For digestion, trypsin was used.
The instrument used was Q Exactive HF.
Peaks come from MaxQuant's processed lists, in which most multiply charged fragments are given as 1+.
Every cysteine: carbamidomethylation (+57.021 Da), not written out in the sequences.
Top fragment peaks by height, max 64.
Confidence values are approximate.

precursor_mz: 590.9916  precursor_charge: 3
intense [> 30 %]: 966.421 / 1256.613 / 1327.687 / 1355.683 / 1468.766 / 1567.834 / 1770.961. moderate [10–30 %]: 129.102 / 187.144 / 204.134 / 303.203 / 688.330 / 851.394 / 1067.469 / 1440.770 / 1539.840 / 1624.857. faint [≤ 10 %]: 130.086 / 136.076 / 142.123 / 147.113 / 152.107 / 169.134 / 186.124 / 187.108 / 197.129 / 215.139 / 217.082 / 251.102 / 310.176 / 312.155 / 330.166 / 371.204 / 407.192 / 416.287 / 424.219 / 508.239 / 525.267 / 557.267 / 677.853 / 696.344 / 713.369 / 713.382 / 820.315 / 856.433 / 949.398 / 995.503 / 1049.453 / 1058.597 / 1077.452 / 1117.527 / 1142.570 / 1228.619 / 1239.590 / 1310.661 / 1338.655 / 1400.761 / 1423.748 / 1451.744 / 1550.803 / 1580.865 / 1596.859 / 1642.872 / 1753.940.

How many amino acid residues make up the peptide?
Its length is 16 residues.

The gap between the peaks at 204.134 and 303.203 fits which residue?
The observed gap, 99.069, agrees with the residue mass of valine (V), 99.068.

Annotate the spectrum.
147.11 y1 +K; 204.13 y2 +G; 303.20 y3 +V; 152.11 y3++; 416.29 y4 +L; 1058.60 y10; 1400.76 y13 +GER; 371.20 b3 +RVD; 557.27 b5 +GE; 713.37 b6 +R; 995.50 b9 +PAN; 1142.57 b10 +F; 1256.61 b11 +N; 1355.68 b12 +V; 1468.77 b13 +L; 1567.83 b14 +V; 1624.86 b15 +G; 129.10 y1-H2O; 130.09 y1-NH3; 186.12 y2-H2O; 187.11 y2-NH3; 1596.86 y15-H2O; 696.34 b6-NH3; 1239.59 b11-NH3; 1338.66 b12-NH3; 1451.74 b13-NH3; 1550.80 b14-NH3; 1228.62 a11; 1327.69 a12; 1440.77 a13; 1539.84 a14; 1770.96 precursor

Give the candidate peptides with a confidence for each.
  RVDGERPANFNVLVGK: 99%

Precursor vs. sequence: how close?
Referenced to the computed m/z of 590.9918, the error is -0.4 ppm.

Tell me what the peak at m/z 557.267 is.
m/z: 557.267 | Ion: b5 | Description: the first 5 residues (RVDGE), charge 1+